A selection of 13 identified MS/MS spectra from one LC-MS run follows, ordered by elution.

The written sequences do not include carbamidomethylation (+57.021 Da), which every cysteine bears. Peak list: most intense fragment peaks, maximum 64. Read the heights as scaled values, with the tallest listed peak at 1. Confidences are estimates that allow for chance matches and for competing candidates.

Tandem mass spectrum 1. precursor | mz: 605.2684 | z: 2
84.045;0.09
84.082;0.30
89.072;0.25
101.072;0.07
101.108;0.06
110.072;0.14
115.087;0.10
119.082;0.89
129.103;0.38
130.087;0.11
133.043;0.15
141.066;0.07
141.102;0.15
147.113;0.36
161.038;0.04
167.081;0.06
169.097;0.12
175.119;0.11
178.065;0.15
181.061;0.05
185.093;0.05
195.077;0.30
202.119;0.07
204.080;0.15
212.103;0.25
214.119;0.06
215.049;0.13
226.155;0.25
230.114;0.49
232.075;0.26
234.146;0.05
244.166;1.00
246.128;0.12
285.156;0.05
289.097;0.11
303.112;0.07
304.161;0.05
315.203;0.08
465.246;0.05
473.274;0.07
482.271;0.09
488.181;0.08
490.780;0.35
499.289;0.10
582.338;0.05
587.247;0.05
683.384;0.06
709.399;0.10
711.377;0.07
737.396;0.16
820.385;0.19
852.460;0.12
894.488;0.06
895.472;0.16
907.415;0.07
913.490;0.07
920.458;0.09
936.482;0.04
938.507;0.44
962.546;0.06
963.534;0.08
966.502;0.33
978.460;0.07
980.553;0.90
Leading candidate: ACASPTCEVSK - 0.90
Calculated monoisotopic mass: 1208.5166 Da | Taxon: Felis catus
Peak annotations:
m/z 84.05: imm(E-H2O)
m/z 84.08: imm(K-NH3)
m/z 101.11: imm(K)
m/z 129.10: y1-H2O+
m/z 130.09: y1-NH3+
m/z 133.04: imm(C(cam))
m/z 147.11: y1+
m/z 204.08: a2+
m/z 232.08: b2+
m/z 234.15: y2+
m/z 303.11: b3+
m/z 315.20: y3-H2O+
m/z 820.39: y7+
m/z 907.42: y8+
m/z 978.46: y9+
Likely co-fragmented peptide: TQPVREPSAPK/2 at m/z 605.34, with b2+ 230.11, y2+ 244.17, y5+ 499.29, b5+ 582.34, b6+ 711.38, b9+ 966.50, y9+ 980.55

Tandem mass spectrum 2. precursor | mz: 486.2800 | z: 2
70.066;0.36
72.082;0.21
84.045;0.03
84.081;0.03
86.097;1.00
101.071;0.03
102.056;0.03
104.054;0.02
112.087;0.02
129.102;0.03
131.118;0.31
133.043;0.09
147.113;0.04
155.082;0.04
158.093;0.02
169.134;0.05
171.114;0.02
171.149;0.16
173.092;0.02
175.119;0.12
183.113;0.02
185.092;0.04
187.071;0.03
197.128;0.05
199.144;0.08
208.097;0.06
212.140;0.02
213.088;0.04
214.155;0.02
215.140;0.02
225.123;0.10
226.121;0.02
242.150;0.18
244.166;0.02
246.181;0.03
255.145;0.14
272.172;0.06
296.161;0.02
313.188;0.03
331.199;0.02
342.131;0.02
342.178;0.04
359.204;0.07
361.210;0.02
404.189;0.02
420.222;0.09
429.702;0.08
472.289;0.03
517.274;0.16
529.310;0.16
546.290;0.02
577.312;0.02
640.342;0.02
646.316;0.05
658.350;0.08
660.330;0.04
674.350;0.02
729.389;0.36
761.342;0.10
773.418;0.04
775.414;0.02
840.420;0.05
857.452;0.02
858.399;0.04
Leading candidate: VVINGQDVK - 0.99
Calculated monoisotopic mass: 970.5447 Da | Taxon: Felis catus
Peak annotations:
m/z 72.08: imm(V)
m/z 84.05: imm(Q-NH3)
m/z 84.08: imm(K-NH3)
m/z 86.10: imm(L/I)
m/z 101.07: imm(Q)
m/z 129.10: y1-H2O+
m/z 147.11: y1+
m/z 171.15: a2+
m/z 199.14: b2+
m/z 246.18: y2+
m/z 361.21: y3+
m/z 546.29: y5+
m/z 660.33: y6+
m/z 773.42: y7+
Likely co-fragmented peptide: LQAEGLSPR/2 at m/z 485.77, with y1+ 175.12, b2+ 242.15, y2+ 272.17, b3+ 313.19, y3+ 359.20, y4+ 472.29, y5+ 529.31, y6+ 658.35, y7+ 729.39, y8+ 857.45

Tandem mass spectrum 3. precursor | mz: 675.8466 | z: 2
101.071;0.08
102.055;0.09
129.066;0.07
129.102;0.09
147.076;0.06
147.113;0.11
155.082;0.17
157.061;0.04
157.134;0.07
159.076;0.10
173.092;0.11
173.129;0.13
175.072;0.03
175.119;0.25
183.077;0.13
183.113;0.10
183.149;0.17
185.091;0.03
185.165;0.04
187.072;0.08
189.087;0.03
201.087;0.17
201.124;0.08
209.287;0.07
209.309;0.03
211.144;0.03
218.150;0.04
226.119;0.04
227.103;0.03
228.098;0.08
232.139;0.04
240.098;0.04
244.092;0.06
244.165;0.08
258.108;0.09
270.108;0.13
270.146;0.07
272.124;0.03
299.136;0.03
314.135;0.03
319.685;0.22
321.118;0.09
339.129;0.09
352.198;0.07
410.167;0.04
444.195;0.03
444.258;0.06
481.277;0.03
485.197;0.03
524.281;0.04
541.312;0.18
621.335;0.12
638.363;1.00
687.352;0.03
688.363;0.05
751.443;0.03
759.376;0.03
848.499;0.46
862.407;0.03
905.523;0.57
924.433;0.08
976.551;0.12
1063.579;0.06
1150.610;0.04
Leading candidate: EASSAGPLPPPTAR - 0.90
Calculated monoisotopic mass: 1349.6939 Da | Taxon: Felis catus
Peak annotations:
m/z 101.07: int. AG-CO
m/z 102.06: a1+
m/z 129.07: int. AG
m/z 147.08: int. SS-CO
m/z 155.08: int. GP
m/z 157.06: int. SS-H2O
m/z 159.08: int. AS
m/z 173.09: a2+
m/z 175.07: int. SS
m/z 175.12: y1+
m/z 183.08: b2-H2O+
m/z 183.15: int. PL-CO
m/z 201.09: b2+
m/z 211.14: int. PL
m/z 226.12: int. AGP
m/z 270.11: b3-H2O+
m/z 270.15: int. PTA
m/z 444.26: y4+
m/z 485.20: b6-H2O+
m/z 524.28: y5-NH3+
m/z 541.31: y5+
m/z 621.34: y6-NH3+
m/z 638.36: y6+
m/z 751.44: y7+
m/z 848.50: y8+
m/z 905.52: y9+
m/z 976.55: y10+
m/z 1063.58: y11+
m/z 1150.61: y12+

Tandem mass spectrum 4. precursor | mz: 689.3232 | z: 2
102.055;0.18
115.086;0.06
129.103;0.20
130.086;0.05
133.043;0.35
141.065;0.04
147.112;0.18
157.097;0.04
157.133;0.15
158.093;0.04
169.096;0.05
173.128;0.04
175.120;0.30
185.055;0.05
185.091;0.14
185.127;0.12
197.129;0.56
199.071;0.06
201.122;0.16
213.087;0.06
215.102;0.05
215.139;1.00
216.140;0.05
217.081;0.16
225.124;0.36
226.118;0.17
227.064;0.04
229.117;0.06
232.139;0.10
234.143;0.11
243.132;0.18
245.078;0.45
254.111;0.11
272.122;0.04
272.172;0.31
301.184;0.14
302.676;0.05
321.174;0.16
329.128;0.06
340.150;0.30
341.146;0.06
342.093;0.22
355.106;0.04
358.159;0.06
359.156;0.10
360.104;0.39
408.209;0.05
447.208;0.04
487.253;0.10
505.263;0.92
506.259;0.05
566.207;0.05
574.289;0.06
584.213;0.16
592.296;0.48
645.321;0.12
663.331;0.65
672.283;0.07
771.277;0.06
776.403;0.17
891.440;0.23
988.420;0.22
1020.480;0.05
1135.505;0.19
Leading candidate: ELDEDIASPSSSK - 0.99
Calculated monoisotopic mass: 1376.6307 Da | Taxon: Felis catus
Peak annotations:
m/z 102.06: a1+
m/z 129.10: y1-H2O+
m/z 130.09: y1-NH3+
m/z 147.11: y1+
m/z 157.10: int. SP-CO
m/z 157.13: int. IA-CO
m/z 185.09: int. SP
m/z 185.13: int. IA
m/z 201.12: int. LD-CO
m/z 215.14: a2+
m/z 217.08: int. DE-CO
m/z 225.12: b2-H2O+
m/z 227.06: int. DE-H2O
m/z 229.12: int. LD
m/z 234.14: y2+
m/z 243.13: b2+
m/z 245.08: int. DE
m/z 254.11: int. SPS-H2O
m/z 272.12: int. SPS
m/z 321.17: y3+
m/z 340.15: b3-H2O+
m/z 342.09: int. DED-H2O
m/z 358.16: b3+
m/z 359.16: int. SPSS
m/z 360.10: int. DED
m/z 408.21: y4+
m/z 487.25: y5-H2O+
m/z 505.26: y5+
m/z 574.29: y6-H2O+
m/z 584.21: b5-H2O+
m/z 592.30: y6+
m/z 645.32: y7-H2O+
m/z 663.33: y7+
m/z 776.40: y8+
m/z 891.44: y9+
m/z 1020.48: y10+
m/z 1135.51: y11+

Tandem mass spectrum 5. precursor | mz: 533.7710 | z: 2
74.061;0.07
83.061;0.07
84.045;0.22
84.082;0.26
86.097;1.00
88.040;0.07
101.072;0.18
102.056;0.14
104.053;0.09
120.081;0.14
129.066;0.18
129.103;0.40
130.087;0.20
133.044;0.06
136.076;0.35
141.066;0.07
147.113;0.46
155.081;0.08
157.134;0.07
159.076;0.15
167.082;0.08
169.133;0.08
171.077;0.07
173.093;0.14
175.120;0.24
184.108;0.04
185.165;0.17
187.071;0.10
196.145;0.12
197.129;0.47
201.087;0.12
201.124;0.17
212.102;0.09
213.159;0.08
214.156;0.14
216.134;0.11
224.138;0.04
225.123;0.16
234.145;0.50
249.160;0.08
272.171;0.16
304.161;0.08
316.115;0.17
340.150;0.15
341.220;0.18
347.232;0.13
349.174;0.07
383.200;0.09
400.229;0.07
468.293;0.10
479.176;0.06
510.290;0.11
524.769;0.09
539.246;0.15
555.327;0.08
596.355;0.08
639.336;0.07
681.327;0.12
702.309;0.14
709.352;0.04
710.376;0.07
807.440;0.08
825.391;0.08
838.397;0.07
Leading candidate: QLDAEYISK - 0.99
Calculated monoisotopic mass: 1065.5342 Da | Taxon: Felis catus
Peak annotations:
m/z 84.05: imm(E-H2O)
m/z 84.08: imm(K-NH3)
m/z 86.10: imm(L/I)
m/z 88.04: imm(D)
m/z 101.07: a1+
m/z 102.06: imm(E)
m/z 129.10: y1-H2O+
m/z 130.09: y1-NH3+
m/z 136.08: imm(Y)
m/z 147.11: y1+
m/z 159.08: int. DA-CO
m/z 173.09: int. AE-CO
m/z 187.07: int. DA
m/z 201.09: int. AE
m/z 201.12: int. IS
m/z 214.16: a2+
m/z 216.13: y2-H2O+
m/z 224.14: b2-H2O+
m/z 225.12: b2-NH3+
m/z 234.15: y2+
m/z 316.12: int. DAE
m/z 340.15: b3-NH3+
m/z 347.23: y3+
m/z 479.18: int. DAEY
m/z 510.29: y4+
m/z 524.77: precursor-H2O++
m/z 539.25: b5-H2O+
m/z 639.34: y5+
m/z 702.31: b6-H2O+
m/z 710.38: y6+
m/z 825.39: y7+

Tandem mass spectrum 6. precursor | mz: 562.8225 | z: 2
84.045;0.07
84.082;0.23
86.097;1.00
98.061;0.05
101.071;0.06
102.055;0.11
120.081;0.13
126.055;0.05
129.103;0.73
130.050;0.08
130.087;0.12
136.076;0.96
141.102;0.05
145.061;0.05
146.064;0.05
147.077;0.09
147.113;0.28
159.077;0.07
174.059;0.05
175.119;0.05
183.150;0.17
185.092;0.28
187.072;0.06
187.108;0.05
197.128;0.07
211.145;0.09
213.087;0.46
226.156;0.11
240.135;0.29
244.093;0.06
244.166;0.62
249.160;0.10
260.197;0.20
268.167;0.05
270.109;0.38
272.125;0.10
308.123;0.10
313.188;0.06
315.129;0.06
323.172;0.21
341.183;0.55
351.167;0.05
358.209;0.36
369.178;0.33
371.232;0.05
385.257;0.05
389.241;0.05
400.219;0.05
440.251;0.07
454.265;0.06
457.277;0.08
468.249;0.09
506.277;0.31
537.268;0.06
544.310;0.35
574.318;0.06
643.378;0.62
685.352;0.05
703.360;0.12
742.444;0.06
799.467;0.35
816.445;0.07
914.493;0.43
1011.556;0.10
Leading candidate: IPDGVVSVNPK - 0.99
Calculated monoisotopic mass: 1123.6237 Da | Taxon: Felis catus
Peak annotations:
m/z 84.08: imm(K-NH3)
m/z 86.10: imm(L/I)
m/z 129.10: y1-H2O+
m/z 130.09: y1-NH3+
m/z 147.11: y1+
m/z 183.15: a2+
m/z 185.09: int. PD-CO
m/z 187.11: int. VS
m/z 211.15: b2+
m/z 213.09: int. PD
m/z 226.16: y2-H2O+
m/z 244.17: y2+
m/z 270.11: int. PDG
m/z 272.13: int. DGV
m/z 313.19: y6-H2O++
m/z 341.18: y3-NH3+
m/z 358.21: y3+
m/z 369.18: int. PDGV
m/z 400.22: int. VSVN
m/z 440.25: y4-NH3+
m/z 457.28: y4+
m/z 468.25: int. PDGVV
m/z 506.28: y10++
m/z 544.31: y5+
m/z 643.38: y6+
m/z 742.44: y7+
m/z 799.47: y8+
m/z 914.49: y9+
m/z 1011.56: y10+

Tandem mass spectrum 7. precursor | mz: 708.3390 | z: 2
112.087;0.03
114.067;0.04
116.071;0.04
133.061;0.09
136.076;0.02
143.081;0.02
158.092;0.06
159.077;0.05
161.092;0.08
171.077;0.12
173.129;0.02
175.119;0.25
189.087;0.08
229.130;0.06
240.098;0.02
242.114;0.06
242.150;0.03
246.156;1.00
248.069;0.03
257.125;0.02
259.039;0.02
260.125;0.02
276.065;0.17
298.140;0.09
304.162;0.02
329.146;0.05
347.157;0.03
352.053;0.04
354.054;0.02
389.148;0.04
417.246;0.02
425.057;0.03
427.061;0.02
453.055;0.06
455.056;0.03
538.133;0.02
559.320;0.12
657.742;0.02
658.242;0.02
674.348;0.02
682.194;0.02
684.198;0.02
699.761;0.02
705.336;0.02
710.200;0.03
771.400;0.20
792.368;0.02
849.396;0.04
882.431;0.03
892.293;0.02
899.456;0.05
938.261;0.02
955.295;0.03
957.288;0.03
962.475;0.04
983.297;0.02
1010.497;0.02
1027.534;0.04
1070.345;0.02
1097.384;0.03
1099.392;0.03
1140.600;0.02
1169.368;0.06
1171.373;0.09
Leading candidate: DCLQQPDAALER - 0.99
Calculated monoisotopic mass: 1414.6511 Da | Taxon: Felis catus
Peak annotations:
m/z 112.09: imm(R-NH3)
m/z 158.09: y1-NH3+
m/z 175.12: y1+
m/z 248.07: a2+
m/z 276.07: b2+
m/z 304.16: y2+
m/z 389.15: b3+
m/z 417.25: y3+
m/z 559.32: y5+
m/z 674.35: y6+
m/z 771.40: y7+
m/z 882.43: y8-NH3+
m/z 899.46: y8+
m/z 1010.50: y9-NH3+
m/z 1140.60: y10+

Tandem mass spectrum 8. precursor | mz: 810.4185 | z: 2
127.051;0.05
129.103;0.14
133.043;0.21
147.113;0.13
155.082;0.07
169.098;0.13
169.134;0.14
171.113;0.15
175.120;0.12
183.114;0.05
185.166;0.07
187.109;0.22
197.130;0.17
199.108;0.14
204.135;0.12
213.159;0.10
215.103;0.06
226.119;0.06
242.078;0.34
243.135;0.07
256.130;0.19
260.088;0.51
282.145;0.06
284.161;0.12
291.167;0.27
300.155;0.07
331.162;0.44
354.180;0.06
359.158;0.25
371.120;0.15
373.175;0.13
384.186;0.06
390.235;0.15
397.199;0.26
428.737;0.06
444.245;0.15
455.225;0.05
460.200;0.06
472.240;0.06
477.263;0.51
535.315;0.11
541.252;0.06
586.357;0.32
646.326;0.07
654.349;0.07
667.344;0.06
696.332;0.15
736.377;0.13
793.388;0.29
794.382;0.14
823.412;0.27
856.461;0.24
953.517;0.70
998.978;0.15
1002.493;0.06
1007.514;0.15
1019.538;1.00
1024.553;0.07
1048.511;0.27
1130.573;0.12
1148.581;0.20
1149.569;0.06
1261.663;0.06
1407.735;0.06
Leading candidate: GSDVLEPVSSNSLSTK - 0.99
Calculated monoisotopic mass: 1618.8050 Da | Taxon: Felis catus
Peak annotations:
m/z 127.05: b2-H2O+
m/z 129.10: y1-H2O+
m/z 147.11: y1+
m/z 242.08: b3-H2O+
m/z 260.09: b3+
m/z 284.16: int. PVS
m/z 331.16: a4+
m/z 359.16: b4+
m/z 444.25: a5+
m/z 472.24: b5+
m/z 535.32: y5+
m/z 823.41: y8+
m/z 1019.54: y10+
m/z 1130.57: y11-H2O+
m/z 1148.58: y11+
m/z 1261.66: y12+

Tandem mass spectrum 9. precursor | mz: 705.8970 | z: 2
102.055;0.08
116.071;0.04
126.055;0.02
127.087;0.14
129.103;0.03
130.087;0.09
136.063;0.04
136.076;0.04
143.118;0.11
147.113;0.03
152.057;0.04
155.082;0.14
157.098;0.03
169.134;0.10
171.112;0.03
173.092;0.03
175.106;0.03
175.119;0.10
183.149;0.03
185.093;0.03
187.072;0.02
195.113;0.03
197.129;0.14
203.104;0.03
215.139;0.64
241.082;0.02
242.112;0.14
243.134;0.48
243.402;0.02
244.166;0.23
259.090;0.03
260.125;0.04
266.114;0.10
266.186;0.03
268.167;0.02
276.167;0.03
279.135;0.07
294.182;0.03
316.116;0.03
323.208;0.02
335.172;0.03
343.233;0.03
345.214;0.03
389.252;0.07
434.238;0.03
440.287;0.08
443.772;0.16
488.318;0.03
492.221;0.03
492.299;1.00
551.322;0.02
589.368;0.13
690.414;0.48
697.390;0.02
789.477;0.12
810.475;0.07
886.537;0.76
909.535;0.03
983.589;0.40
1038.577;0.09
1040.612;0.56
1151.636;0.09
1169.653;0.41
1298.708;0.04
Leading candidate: TTGIEVLQEPVPK - 0.90
Calculated monoisotopic mass: 1409.7766 Da | Taxon: Felis catus
Peak annotations:
m/z 102.06: imm(E)
m/z 129.10: y1-H2O+
m/z 130.09: y1-NH3+
m/z 147.11: y1+
m/z 175.11: a2+
m/z 185.09: b2-H2O+
m/z 203.10: b2+
m/z 242.11: b3-H2O+
m/z 244.17: y2+
m/z 260.13: b3+
m/z 343.23: y3+
m/z 440.29: y4+
m/z 551.32: y5-H2O+
m/z 697.39: y6+
m/z 810.48: y7+
m/z 909.54: y8+
m/z 1038.58: y9+
Likely co-fragmented peptide: LEEGPPVTTVLTR/2 at m/z 706.40, with y1+ 175.12, b2+ 243.13, y2+ 276.17, y3+ 389.25, y4+ 488.32, y5+ 589.37, y6+ 690.41, y8+ 886.54, y9+ 983.59, y10+ 1040.61, y11+ 1169.65

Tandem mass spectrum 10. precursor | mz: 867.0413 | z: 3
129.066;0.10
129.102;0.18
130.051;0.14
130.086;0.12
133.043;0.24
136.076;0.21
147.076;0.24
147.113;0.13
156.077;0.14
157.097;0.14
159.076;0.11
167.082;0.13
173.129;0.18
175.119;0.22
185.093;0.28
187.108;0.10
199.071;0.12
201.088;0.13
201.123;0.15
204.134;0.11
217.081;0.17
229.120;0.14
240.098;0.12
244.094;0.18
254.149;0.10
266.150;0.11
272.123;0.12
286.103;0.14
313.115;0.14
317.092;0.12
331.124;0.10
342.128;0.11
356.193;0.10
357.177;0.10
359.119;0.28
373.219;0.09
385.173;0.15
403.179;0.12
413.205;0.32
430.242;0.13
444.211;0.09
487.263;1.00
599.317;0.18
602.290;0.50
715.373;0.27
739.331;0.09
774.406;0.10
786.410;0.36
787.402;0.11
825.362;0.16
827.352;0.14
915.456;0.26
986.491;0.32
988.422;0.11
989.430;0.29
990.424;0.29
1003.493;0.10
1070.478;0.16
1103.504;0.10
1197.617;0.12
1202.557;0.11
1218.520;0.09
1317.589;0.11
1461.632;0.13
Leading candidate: SSCSEYSPSPSLDSEAEALDGGPTR - 0.90
Calculated monoisotopic mass: 2598.1028 Da | Taxon: Felis catus
Peak annotations:
m/z 133.04: imm(C(cam))
m/z 136.08: imm(Y)
m/z 147.08: a2+
m/z 175.12: y1+
m/z 272.12: int. SPS
m/z 317.09: b3-H2O+
m/z 356.19: y3-NH3+
m/z 357.18: int. ALDG
m/z 373.22: y3+
m/z 413.21: int. PSLD
m/z 430.24: y4+
m/z 487.26: y5+
m/z 602.29: y6+
m/z 715.37: y7+
m/z 786.41: y8+
m/z 915.46: y9+
m/z 986.49: y10+
m/z 1202.56: y12+
m/z 1317.59: y13+

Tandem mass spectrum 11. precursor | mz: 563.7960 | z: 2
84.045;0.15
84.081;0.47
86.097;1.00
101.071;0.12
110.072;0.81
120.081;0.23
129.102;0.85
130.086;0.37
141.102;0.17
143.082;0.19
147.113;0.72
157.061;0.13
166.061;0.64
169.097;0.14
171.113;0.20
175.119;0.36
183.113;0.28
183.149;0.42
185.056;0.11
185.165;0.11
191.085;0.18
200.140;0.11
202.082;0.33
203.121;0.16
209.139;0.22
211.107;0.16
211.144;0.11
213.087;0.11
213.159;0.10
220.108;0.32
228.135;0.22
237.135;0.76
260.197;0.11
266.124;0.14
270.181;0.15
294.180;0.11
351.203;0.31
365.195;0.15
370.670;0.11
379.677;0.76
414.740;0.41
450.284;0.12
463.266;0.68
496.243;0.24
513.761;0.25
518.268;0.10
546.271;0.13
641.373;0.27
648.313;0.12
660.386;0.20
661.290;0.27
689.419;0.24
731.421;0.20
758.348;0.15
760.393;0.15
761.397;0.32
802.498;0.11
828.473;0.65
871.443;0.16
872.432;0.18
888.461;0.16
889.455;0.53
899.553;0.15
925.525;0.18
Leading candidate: SNPPASVLWR - 0.90
Calculated monoisotopic mass: 1125.5931 Da | Taxon: Felis catus
Peak annotations:
m/z 86.10: imm(L/I)
m/z 175.12: y1+
m/z 185.06: b2-NH3+
m/z 202.08: b2+
m/z 414.74: y7++
m/z 463.27: y8++
m/z 660.39: y5+
m/z 731.42: y6+
m/z 828.47: y7+
m/z 925.53: y8+

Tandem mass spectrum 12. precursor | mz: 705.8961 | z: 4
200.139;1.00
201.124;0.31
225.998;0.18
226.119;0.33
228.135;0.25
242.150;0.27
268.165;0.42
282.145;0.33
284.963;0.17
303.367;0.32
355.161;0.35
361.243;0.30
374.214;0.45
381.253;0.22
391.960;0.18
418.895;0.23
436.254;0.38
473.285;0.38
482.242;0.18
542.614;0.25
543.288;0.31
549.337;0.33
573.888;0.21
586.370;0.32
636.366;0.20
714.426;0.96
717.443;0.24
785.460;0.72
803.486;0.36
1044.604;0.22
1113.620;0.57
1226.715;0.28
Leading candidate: [Acetyl]-AAPAPGLISVFSSPQELGASLAQLVAQR - 0.90
Calculated monoisotopic mass: 2819.5181 Da | Taxon: Felis catus
Peak annotations:
m/z 226.12: int. APG
m/z 242.15: int. LGA
m/z 268.17: int. PGL
m/z 282.15: b3+
m/z 355.16: int. PQE
m/z 374.21: y3+
m/z 436.25: int. PAPGL
m/z 473.29: y4+
m/z 549.34: int. PAPGLI
m/z 586.37: y5+
m/z 714.43: y6+
m/z 785.46: y7+
m/z 1113.62: y11+
m/z 1226.72: y12+

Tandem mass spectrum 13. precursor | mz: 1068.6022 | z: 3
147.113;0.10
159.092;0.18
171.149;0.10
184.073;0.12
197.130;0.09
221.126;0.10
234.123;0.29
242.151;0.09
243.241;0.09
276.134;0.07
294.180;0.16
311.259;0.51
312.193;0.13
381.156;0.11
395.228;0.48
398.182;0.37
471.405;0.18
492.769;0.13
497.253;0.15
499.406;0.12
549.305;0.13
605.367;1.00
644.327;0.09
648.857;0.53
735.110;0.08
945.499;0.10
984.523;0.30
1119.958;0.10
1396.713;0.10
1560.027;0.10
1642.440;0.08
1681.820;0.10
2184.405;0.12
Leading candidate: NPWVFIGGLLQALITALGTSSSSATLPITFK - 0.90
Calculated monoisotopic mass: 3202.7642 Da | Taxon: Felis catus
Peak annotations:
m/z 147.11: y1+
m/z 159.09: imm(W)
m/z 242.15: int. LQ
m/z 294.18: y2+
m/z 312.19: int. TLP
m/z 381.16: b3-NH3+
m/z 395.23: y3+
m/z 398.18: b3+
m/z 497.25: b4+
m/z 605.37: y5+
m/z 644.33: b5+
m/z 984.52: b9+
m/z 1396.71: y14+

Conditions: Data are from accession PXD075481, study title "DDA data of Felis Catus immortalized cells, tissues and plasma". Derived from Felis catus. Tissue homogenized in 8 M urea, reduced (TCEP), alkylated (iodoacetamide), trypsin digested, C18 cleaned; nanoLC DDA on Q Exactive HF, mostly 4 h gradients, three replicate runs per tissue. The sample: material: brain tissue; health: healthy. Digestion protease: trypsin. MS/MS on Q Exactive HF, fragmentation by HCD.